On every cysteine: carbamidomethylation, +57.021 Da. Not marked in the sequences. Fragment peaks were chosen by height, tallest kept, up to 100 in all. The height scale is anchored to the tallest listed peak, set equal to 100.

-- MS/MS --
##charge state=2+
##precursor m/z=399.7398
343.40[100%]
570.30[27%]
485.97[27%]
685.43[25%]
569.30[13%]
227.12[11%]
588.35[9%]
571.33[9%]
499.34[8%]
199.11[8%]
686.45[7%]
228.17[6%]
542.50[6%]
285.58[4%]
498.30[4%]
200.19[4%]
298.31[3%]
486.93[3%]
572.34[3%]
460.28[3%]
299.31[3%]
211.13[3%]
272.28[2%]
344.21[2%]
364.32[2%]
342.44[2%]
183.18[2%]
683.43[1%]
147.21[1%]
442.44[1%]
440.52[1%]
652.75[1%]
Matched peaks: y5 (569.30), b5 (570.30), b6 (683.43), y2-H2O (211.13), y3 or b3 (343.40), b5 M+1 (571.33)
Putative peptide: QTLINIP (toss-up) / IPQALEK (long shot)
More than one sequence is compatible with the scan.
Neutral mass: 797.465 Da

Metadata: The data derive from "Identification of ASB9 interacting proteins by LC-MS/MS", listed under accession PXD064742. Organism(s): Mus musculus. Sample details: material: testis lysate; treatment: immunoprecipitation with anti-ASB9 antibody; extract: ASB9 immunoprecipitate, in-gel digest. Digestion was done with trypsin. The measurements were made on LTQ Orbitrap Velos. Fragment tolerance: 0.5 m/z.